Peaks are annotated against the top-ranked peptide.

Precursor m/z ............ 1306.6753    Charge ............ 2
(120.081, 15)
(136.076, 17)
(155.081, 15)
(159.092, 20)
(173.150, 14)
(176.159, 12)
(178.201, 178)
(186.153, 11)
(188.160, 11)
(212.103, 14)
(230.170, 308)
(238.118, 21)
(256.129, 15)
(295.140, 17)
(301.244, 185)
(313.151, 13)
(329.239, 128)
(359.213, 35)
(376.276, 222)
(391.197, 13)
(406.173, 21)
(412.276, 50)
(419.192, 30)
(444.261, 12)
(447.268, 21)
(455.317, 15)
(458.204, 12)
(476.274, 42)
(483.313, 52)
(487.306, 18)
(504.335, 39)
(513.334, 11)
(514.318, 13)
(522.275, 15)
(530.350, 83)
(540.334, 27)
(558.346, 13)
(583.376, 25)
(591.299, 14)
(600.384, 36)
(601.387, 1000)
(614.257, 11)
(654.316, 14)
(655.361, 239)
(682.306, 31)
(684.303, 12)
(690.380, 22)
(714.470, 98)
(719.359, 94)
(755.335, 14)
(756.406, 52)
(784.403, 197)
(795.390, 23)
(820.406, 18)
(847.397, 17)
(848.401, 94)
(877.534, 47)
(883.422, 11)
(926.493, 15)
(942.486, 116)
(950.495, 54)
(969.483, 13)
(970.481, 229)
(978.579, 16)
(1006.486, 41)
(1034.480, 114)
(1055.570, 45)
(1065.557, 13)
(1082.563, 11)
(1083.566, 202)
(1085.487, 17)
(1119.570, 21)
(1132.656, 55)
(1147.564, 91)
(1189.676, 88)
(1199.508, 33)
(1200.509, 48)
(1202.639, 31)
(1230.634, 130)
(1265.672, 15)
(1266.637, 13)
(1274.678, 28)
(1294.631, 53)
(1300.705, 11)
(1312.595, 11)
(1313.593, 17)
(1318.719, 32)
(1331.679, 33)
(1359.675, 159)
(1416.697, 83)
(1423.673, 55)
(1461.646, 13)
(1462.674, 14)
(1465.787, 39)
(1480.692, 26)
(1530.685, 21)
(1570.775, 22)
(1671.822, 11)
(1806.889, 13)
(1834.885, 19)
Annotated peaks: 120.081: imm. F, 136.076: imm. Y, 155.081: int. GP, 159.092: imm. W, 212.103: int. GPG, 230.170: whole tag, 238.118: int. PGT-H2O, 256.129: int. PGT, 301.244: a1, 313.151: int. GPGT, 329.239: b1, 376.276: y1, 412.276: b2-CH4SO, 419.192: int. PGTY, 476.274: b2, 483.313: b3-CH4SO, 487.306: y2-NH3, 504.335: y2, 540.334: b4-CH4SO, 583.376: y3-H2O, 601.387: y3, 655.361: b5-CH4SO, 714.470: y4, 719.359: b5, 784.403: b6-CH4SO, 820.406: a6, 848.401: b6, 877.534: y5, 970.481: b7-CH4SO, 978.579: y6, 1006.486: a7, 1034.480: b7, 1083.566: b8-CH4SO, 1119.570: a8, 1132.656: y8, 1147.564: b8, 1189.676: y9, 1230.634: b9-CH4SO, 1266.637: a9, 1274.678: precursor-CH4SO++, 1294.631: b9, 1300.705: y10-H2O, 1318.719: y10, 1359.675: b10-CH4SO, 1416.697: b11-CH4SO, 1423.673: b10, 1462.674: b11-H2O, 1465.787: y11, 1480.692: b11, 1570.775: b13-CH4SO, 1671.822: b14-CH4SO, 1834.885: b15-CH4SO
Suggested sequence: [TMT6plex]-VM[Oxidation]AGDEWLFEGPGTYIPQK[TMT6plex] [0.99]
Modified residues: a TMT 6/10/11-plex tag on the N-terminus, oxidation on M2 and a TMT 6/10/11-plex tag on K19
Molecular formula: C115[13C]8H184N24[15N]2O34S
Error: -1.4 ppm
Intensity explained: 78%
Bond coverage: 15 of 18
Protein match: Major vault protein (Mvp, Q9EQK5)
Residues: 137-155
Measured neutral mass: 2611.336 Da
Further peaks fit a co-eluting peptide: [TMT6plex]-EYC[Carbamidomethyl]ISSDDLFSLPYC[Carbamidomethyl]PGK[TMT6plex] (2+), giving 522.275: b2, 530.350: y3, 682.306: b3, 690.380: y4, 795.390: b4, 950.495: y6, 1199.508: b8, 1312.595: b9

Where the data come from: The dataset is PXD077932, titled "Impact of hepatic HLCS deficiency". Taxon: Mus musculus. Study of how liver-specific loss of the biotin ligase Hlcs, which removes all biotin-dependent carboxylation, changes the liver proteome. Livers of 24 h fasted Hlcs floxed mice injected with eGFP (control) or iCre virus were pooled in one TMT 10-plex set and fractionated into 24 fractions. Recorded for this sample: run type: fraction series; material: liver; genotype: Hlcs floxed; time: 24 h fasted; tmt mix: eGFP-injected control and iCre-injected Hlcs liver knockout; fraction: 5. Enzyme: trypsin. Instrument: Orbitrap Fusion Lumos, HCD.